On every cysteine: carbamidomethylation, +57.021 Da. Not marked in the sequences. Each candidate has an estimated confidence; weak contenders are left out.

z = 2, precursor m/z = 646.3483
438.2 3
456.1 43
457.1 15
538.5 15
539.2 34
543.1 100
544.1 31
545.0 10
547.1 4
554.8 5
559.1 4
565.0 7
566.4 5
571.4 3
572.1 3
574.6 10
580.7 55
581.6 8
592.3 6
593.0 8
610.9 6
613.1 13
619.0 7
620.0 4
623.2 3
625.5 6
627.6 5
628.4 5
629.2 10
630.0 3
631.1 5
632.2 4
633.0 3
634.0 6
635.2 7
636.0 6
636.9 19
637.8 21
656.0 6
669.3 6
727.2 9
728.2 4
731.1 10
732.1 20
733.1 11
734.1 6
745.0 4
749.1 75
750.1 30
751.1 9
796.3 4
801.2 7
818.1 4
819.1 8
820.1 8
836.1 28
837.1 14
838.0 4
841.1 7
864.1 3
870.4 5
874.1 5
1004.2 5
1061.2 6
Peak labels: [(456.1, "y4"), (543.1, "y5"), (727.2, "y7"), (565.0, "b5"), (749.1, "b7"), (836.1, "b8"), (1061.2, "b10"), (547.1, "b5-H2O"), (619.0, "b6-NH3"), (731.1, "b7-H2O"), (732.1, "b7-NH3"), (819.1, "b8-NH3"), (457.1, "y4 iso1"), (544.1, "y5 iso1"), (728.2, "y7 iso1"), (733.1, "b7-NH3 iso1"), (750.1, "b7 iso1"), (837.1, "b8 iso1")]
ID: TSVYNALSPQVL
Certainty: firm, 99%
Modified residues: none
Measured neutral mass: 1290.682 Da
Stretches of unproven order: T1-N5, A6-L7, P9-Q10, V11-L12

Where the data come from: The digesting enzyme was trypsin. Tandem mass spectra were obtained by CID. Expect fragment mass errors of up to 0.5 m/z.